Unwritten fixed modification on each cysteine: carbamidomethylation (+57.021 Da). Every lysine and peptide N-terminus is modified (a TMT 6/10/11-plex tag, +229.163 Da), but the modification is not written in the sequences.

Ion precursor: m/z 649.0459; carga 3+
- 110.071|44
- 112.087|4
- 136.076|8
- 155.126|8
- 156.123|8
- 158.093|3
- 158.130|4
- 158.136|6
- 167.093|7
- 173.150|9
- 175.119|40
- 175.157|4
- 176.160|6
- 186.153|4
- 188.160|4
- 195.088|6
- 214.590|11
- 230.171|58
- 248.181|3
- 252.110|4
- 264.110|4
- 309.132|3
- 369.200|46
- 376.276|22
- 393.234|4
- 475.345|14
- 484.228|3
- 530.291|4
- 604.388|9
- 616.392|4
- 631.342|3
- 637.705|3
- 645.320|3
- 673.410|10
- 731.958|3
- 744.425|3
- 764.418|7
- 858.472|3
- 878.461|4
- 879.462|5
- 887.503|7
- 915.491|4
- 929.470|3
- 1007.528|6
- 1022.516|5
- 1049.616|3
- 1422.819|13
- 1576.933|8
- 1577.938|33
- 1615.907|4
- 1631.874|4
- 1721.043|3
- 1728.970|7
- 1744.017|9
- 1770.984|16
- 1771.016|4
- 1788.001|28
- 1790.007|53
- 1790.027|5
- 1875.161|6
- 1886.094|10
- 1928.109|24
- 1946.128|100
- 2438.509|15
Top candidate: TKWTKEDGHR [0.90]
Modified residues: only the fixed ones
Theoretical neutral mass: 1944.1150 Da
Matched intensity: 27%
Taxon: Homo sapiens
Order not shown by the fragments: T1-E6, G8-H9
Assignments:
- 110.071|44 [Imm-H]
- 112.087|4 [Imm-R-NH3]
- 136.076|8 [?]
- 155.126|8 [?]
- 156.123|8 [?]
- 158.093|3 [y(1)-NH3]
- 158.130|4 [?]
- 158.136|6 [?]
- 167.093|7 [?]
- 173.150|9 [?]
- 175.119|40 [y(1)]
- 175.157|4 [?]
- 176.160|6 [?]
- 186.153|4 [?]
- 188.160|4 [?]
- 195.088|6 [?]
- 214.590|11 [?]
- 230.171|58 [whole tag]
- 248.181|3 [?]
- 252.110|4 [?]
- 264.110|4 [?]
- 309.132|3 [?]
- 369.200|46 [y(3)]
- 376.276|22 [?]
- 393.234|4 [?]
- 475.345|14 [?]
- 484.228|3 [y(4)]
- 530.291|4 [?]
- 604.388|9 [?]
- 616.392|4 [?]
- 631.342|3 [?]
- 637.705|3 [?]
- 645.320|3 [?]
- 673.410|10 [?]
- 731.958|3 [?]
- 744.425|3 [?]
- 764.418|7 [?]
- 858.472|3 [?]
- 878.461|4 [?]
- 879.462|5 [?]
- 887.503|7 [?]
- 915.491|4 [?]
- 929.470|3 [?]
- 1007.528|6 [?]
- 1022.516|5 [?]
- 1049.616|3 [?]
- 1422.819|13 [?]
- 1576.933|8 [b(7)]
- 1577.938|33 [?]
- 1615.907|4 [?]
- 1631.874|4 [?]
- 1721.043|3 [?]
- 1728.970|7 [?]
- 1744.017|9 [?]
- 1770.984|16 [?]
- 1771.016|4 [b(9)]
- 1788.001|28 [?]
- 1790.007|53 [?]
- 1790.027|5 [?]
- 1875.161|6 [?]
- 1886.094|10 [?]
- 1928.109|24 [?]
- 1946.128|100 [?]
- 2438.509|15 [?]

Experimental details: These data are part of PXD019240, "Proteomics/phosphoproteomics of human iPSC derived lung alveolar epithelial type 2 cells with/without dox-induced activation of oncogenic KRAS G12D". Sample source (organism): Homo sapiens. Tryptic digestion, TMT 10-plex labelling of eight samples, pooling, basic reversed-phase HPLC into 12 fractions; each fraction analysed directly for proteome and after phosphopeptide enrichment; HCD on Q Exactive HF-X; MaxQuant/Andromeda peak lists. The digestion used trypsin. Spectrometer: Q Exactive HF-X. Multiply charged fragments may be listed at their singly charged m/z, since the data were charge-deconvoluted.